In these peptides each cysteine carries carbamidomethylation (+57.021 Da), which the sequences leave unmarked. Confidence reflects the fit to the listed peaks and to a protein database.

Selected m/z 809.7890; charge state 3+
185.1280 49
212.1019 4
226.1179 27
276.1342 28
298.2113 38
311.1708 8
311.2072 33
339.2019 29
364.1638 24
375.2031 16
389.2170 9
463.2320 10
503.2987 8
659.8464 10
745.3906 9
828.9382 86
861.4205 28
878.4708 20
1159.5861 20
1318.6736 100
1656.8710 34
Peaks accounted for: 1318.6736 = y11 | 828.9382 = y15^2 | 185.1280 = b2 | 298.2113 = b3 | 1656.8710 = y15 | 339.2019 = internal-PAGL | 276.1342 = internal-FQ | 226.1179 = internal-QP | 878.4708 = y16^2 | 375.2031 = internal-FQV | 659.8464 = y11^2 | 389.2170 = y3-17 | 745.3906 = y6 | 503.2987 = y4
Proposed peptides:
- ALLFQVVPAGLPYDVVNQPMKK (confidence 0.90)
Theoretical neutral mass: 2426.3396 Da
Matched intensity: 78%
Cleavages seen: 7 of 21
Protein's organism: Pseudomonas putida

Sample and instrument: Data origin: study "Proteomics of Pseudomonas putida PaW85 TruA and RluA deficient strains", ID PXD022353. The sample under study is from Pseudomonas putida KT2440. Recorded for this sample: strain: PaW85 (KT2440 isogenic); material: whole cells; genotype: rluA deletion; medium: M9 glucose + casamino acids; time: mid-log phase. Protease for the digest: trypsin. The instrument was LTQ Orbitrap XL.